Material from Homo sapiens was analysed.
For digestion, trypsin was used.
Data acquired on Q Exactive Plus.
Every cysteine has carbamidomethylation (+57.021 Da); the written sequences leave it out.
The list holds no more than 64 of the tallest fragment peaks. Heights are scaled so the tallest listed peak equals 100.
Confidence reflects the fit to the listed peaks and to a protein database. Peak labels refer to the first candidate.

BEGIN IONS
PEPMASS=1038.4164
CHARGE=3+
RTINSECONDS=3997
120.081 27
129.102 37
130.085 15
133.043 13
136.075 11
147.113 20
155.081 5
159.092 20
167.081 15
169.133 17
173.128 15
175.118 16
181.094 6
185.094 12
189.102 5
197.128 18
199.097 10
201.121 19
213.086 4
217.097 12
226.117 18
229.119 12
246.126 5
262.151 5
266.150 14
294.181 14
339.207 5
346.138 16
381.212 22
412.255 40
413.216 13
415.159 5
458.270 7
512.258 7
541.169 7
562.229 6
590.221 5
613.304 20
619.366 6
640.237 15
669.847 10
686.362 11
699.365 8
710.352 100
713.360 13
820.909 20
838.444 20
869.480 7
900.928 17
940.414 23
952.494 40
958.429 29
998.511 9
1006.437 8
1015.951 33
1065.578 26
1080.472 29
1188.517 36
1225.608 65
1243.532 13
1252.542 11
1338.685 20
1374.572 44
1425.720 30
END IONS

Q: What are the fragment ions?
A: {"y6": 710.352, "y10": 1225.608, "y8": 952.494, "y1-H2O": 129.102, "y20-H3PO4 2+": 1188.517, "y17 2+": 1015.951, "y12": 1425.720, "y18 2+": 1080.472, "y16 2+": 958.429, "imm(F)": 120.081, "y9": 1065.578, "y3": 381.212, "y14 2+": 820.909, "y5": 613.304, "y11": 1338.685, "y1": 147.113, "y7": 838.444, "internal SL": 201.121, "b2": 197.128, "a2": 169.133, "y15 2+": 900.928, "y1-NH3": 130.085, "b5": 640.237, "internal SL-CO": 173.128, "y2": 294.181, "b3-H3PO4": 266.150, "y12 2+": 713.360, "b4-H3PO4": 413.216, "imm(C(cam))": 133.043, "y11 2+": 669.847, "internal PS(ph)FE": 541.169, "y4": 512.258}

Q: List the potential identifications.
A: VPS(ph)FES(ph)FEDDCSQSLCLNKPTMSFK 99%

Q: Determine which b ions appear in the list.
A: b2 and b5.

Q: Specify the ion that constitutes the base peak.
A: The ion y6 gives the peak at m/z 710.352; it corresponds to the last 6 residues (PTMSFK), charge 1+.